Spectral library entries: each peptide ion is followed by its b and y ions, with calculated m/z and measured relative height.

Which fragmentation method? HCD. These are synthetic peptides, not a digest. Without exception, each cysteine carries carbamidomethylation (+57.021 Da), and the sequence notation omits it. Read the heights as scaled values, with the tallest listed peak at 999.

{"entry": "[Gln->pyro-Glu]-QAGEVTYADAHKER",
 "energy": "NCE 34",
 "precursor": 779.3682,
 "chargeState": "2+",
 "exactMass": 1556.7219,
 "mz_values": [175.1190, 183.0764, 240.0979, 304.1616, 369.1405, 413.7119, 432.2565, 468.2089, 495.2436, 545.7675, 569.2566, 595.3016, 640.3525, 688.3337, 755.3795, 826.4166, 989.4799, 1090.5276, 1189.5961],
 "intensity_values": [250, 50, 60, 140, 759, 80, 170, 130, 170, 290, 210, 230, 619, 50, 370, 689, 749, 999, 190],
 "ion": ["y1+", "b2+", "b3+", "y2+", "b4+", "y7++", "y3+", "b5+", "y8++", "y9++", "b6+", "y10++", "y5+", "y12++", "y6+", "y7+", "y8+", "y9+", "y10+"]}

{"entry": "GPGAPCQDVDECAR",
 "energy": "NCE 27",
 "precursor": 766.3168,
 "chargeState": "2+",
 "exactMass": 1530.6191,
 "mz_values": [155.0815, 175.1190, 212.1030, 246.1561, 283.1401, 380.1928, 406.1867, 535.2293, 576.7241, 625.2504, 650.2562, 660.7690, 737.8061, 749.3246, 864.3516, 992.4102, 1152.4408, 1249.4937, 1377.5521],
 "intensity_values": [30, 80, 130, 20, 300, 20, 30, 70, 20, 999, 60, 90, 60, 250, 60, 50, 50, 579, 40],
 "ion": ["b2+", "y1+", "b3+", "y2+", "b4+", "b5+", "y3+", "y4+", "y9++", "y10++", "y5+", "y11++", "y13++", "y6+", "y7+", "y8+", "y9+", "y10+", "y12+"]}

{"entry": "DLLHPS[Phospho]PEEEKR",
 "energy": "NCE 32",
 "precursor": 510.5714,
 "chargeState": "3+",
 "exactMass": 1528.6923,
 "mz_values": [152.1106, 175.1190, 216.6319, 229.1183, 240.1343, 303.2139, 394.2009, 432.2565, 479.2613, 526.2264, 561.2991, 594.7559, 651.2979, 690.3417, 787.3945, 1051.4456],
 "intensity_values": [50, 509, 90, 999, 150, 500, 639, 350, 619, 380, 679, 529, 400, 450, 599, 350],
 "ion": ["y2++", "y1+", "y3++", "b2+", "b4++", "y2+", "y6++", "y3+", "b4+", "y8++", "y4+", "y9++", "y10++", "y5+", "y6+", "y8+"]}

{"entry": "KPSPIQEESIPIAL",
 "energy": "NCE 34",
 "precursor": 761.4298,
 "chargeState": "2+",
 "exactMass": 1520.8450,
 "mz_values": [132.1019, 203.1390, 226.1550, 313.1870, 316.2231, 390.7162, 410.2398, 413.2758, 455.2375, 498.7535, 523.3239, 526.3599, 555.2955, 603.8219, 651.3824, 780.4250, 909.4677, 996.4996, 1109.5837, 1206.6365, 1319.7206, 1390.7577],
 "intensity_values": [250, 539, 180, 60, 70, 20, 30, 929, 30, 100, 100, 20, 60, 60, 90, 80, 100, 370, 999, 40, 90, 10],
 "ion": ["y1+", "y2+", "b2+", "b3+", "y3+", "b7++", "b4+", "y4+", "b8++", "b9++", "b5+", "y5+", "b10++", "b11++", "b6+", "b7+", "b8+", "b9+", "b10+", "b11+", "b12+", "b13+"]}

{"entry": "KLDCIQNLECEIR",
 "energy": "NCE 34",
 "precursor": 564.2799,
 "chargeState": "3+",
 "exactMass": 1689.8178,
 "mz_values": [175.1190, 242.1863, 288.2030, 289.1418, 315.6676, 357.2133, 417.2456, 436.7184, 517.2439, 577.2762, 630.3279, 706.3188, 758.3865, 819.4029, 872.4294, 933.4459, 985.5135],
 "intensity_values": [230, 30, 370, 30, 20, 110, 110, 30, 280, 909, 350, 999, 200, 240, 270, 340, 20],
 "ion": ["y1+", "b2+", "y2+", "y4++", "b5++", "b3+", "y3+", "b7++", "b4+", "y4+", "b5+", "y5+", "b6+", "y6+", "b7+", "y7+", "b8+"]}

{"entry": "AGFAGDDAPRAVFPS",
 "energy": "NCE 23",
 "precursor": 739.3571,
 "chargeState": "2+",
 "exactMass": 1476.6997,
 "mz_values": [203.1026, 276.1343, 347.1714, 350.1711, 404.1928, 515.2410, 519.2198, 564.7753, 601.7936, 634.2467, 638.3094, 675.3279, 686.8359, 705.2839, 773.4304, 844.4676, 959.4945, 1029.4749, 1074.5215, 1128.5432, 1131.5430, 1202.5801, 1275.6117],
 "intensity_values": [999, 140, 100, 370, 30, 60, 40, 140, 20, 30, 220, 30, 70, 60, 180, 60, 60, 20, 50, 270, 170, 50, 519],
 "ion": ["y2+", "b3+", "b4+", "y3+", "b5+", "b11++", "b6+", "b12++", "y12++", "b7+", "b13++", "y13++", "b14++", "b8+", "y7+", "y8+", "y9+", "b11+", "y10+", "b12+", "y11+", "y12+", "b13+"]}

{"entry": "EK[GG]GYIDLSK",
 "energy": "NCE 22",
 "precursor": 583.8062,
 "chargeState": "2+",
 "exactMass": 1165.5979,
 "mz_values": [147.1128, 234.1448, 347.2289, 372.1878, 462.2558, 519.2849, 738.4033, 795.4247, 820.3835, 933.4677, 1020.4996],
 "intensity_values": [250, 270, 250, 200, 310, 190, 140, 999, 130, 90, 60],
 "ion": ["y1+", "y2+", "y3+", "b2+", "y4+", "y8++", "y6+", "y7+", "b6+", "b7+", "b8+"]}

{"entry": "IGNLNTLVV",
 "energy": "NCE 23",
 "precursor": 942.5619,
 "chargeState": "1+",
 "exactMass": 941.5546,
 "mz_values": [285.1557, 398.2398, 512.2827, 545.3293, 613.3304, 658.4134, 726.4145, 772.4564, 825.4828],
 "intensity_values": [60, 60, 170, 50, 290, 20, 649, 20, 999],
 "ion": ["b3+", "b4+", "b5+", "y5+", "b6+", "y6+", "b7+", "y7+", "b8+"]}

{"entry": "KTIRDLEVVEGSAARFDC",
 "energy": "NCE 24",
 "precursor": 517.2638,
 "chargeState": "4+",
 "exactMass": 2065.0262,
 "mz_values": [179.0485, 294.0754, 334.6447, 352.2133, 370.1632, 395.2276, 413.6793, 414.2347, 428.7480, 441.1439, 442.1900, 443.2454, 478.2822, 506.7113, 527.8164, 542.6371, 591.6600, 592.3377, 597.2449, 620.8484, 630.0023, 664.3644, 668.2820, 699.8830, 739.3192, 826.3512, 856.4887, 883.3727, 955.5571, 1012.4153, 1054.6255],
 "intensity_values": [712, 149, 80, 34, 310, 92, 149, 46, 115, 92, 103, 69, 712, 23, 964, 230, 976, 781, 299, 678, 436, 448, 999, 103, 448, 80, 57, 126, 92, 23, 34],
 "ion": ["y1+", "y2+", "y5++", "b9+++", "y6++", "b10+++", "y7++", "b11+++", "b7++", "y3+", "y8++", "b12+++", "b8++", "y9++", "b9++", "b15+++", "b16+++", "b10++", "y4+", "b11++", "b17+++", "b12++", "y5+", "b13++", "y6+", "y7+", "b7+", "y8+", "b8+", "y9+", "b9+"]}

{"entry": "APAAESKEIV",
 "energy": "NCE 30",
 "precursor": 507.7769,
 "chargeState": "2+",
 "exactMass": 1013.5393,
 "mz_values": [118.0863, 169.0972, 231.1703, 240.1343, 311.1714, 392.6954, 440.2140, 449.2375, 472.2584, 488.3079, 527.2460, 575.3399, 655.3409, 704.3825, 775.4196, 784.3835, 846.4567, 897.4677, 943.5095],
 "intensity_values": [220, 519, 120, 280, 110, 70, 40, 130, 999, 30, 30, 120, 50, 160, 190, 230, 450, 110, 30],
 "ion": ["y1+", "b2+", "y2+", "b3+", "b4+", "b8++", "b5+", "b9++", "y9++", "y4+", "b6+", "y5+", "b7+", "y6+", "y7+", "b8+", "y8+", "b9+", "y9+"]}

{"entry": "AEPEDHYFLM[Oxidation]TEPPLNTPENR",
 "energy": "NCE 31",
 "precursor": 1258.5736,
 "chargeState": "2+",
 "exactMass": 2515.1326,
 "mz_values": [175.1190, 201.0870, 289.1619, 515.2573, 616.3049, 679.2682, 730.3478, 842.3315, 940.4847, 987.9725, 989.4000, 1037.5375, 1045.4860, 1102.4840, 1158.5337, 1166.5801, 1267.6277, 1414.6631, 1479.6096, 1527.7472, 1674.8156, 1837.8789],
 "intensity_values": [80, 20, 110, 230, 100, 200, 60, 240, 80, 40, 130, 999, 40, 170, 110, 130, 160, 50, 100, 80, 70, 60],
 "ion": ["y1+", "b2+", "y2+", "y4+", "y5+", "b6+", "y6+", "b7+", "y8+", "y16++", "b8+", "y9+", "y17++", "b9+", "y19++", "y10+", "y11+", "y12+", "b12+", "y13+", "y14+", "y15+"]}

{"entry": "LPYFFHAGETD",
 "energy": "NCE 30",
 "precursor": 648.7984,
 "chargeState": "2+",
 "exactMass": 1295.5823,
 "mz_values": [134.0448, 211.1441, 235.0925, 374.2074, 467.2345, 492.1936, 521.2758, 531.7558, 543.7300, 582.2797, 592.2563, 629.2526, 776.3210, 805.4032, 876.4403, 923.3893, 1062.5044, 1086.4528, 1183.5055],
 "intensity_values": [80, 250, 290, 70, 20, 50, 20, 70, 20, 40, 999, 160, 160, 40, 30, 380, 60, 420, 220],
 "ion": ["y1+", "b2+", "y2+", "b3+", "b8++", "y5+", "b4+", "b9++", "y9++", "b10++", "y10++", "y6+", "y7+", "b6+", "b7+", "y8+", "b9+", "y9+", "y10+"]}